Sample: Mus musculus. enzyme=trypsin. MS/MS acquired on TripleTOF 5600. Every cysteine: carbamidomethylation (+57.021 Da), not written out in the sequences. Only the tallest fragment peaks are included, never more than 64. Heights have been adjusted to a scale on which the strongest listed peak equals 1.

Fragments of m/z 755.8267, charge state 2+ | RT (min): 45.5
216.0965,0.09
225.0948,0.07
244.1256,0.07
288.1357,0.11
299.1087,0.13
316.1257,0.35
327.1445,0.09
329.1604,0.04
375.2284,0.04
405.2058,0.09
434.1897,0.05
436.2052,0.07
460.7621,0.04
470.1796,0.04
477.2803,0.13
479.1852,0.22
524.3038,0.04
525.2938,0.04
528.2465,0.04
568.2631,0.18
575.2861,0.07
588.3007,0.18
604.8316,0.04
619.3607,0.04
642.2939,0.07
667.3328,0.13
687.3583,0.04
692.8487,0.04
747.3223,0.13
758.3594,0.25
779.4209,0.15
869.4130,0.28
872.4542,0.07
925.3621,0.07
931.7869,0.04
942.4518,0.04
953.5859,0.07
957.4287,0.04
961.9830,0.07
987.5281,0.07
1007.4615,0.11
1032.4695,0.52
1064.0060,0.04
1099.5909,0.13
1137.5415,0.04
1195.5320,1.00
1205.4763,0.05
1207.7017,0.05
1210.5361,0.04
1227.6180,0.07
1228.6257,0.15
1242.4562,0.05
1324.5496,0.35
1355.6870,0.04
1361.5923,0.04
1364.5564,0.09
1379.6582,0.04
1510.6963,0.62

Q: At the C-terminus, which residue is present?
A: The residue is arginine (R).

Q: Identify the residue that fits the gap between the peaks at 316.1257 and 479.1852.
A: Gap of 163.0595 observed, consistent with residue mass 163.0633 for tyrosine (Y).

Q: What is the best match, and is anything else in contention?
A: WEYYDSVYTER
Match probability: 0.99

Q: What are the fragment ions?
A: 1195.5320 (y9) | 1032.4695 (y8) | 1324.5496 (y10) | 316.1257 (b2) | 869.4130 (y7) | 479.1852 (b3) | 568.2631 (y4) | 667.3328 (y5) | 747.3223 (precursor-NH3++) | 288.1357 (a2) | 405.2058 (y3) | 925.3621 (b7-H2O)

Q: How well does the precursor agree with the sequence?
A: The mass error is -1.6 ppm, as the calculated m/z is 755.8279.

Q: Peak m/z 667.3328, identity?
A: Assignment for m/z 667.3328: y5, i.e. the last 5 residues (VYTER), charge 1+.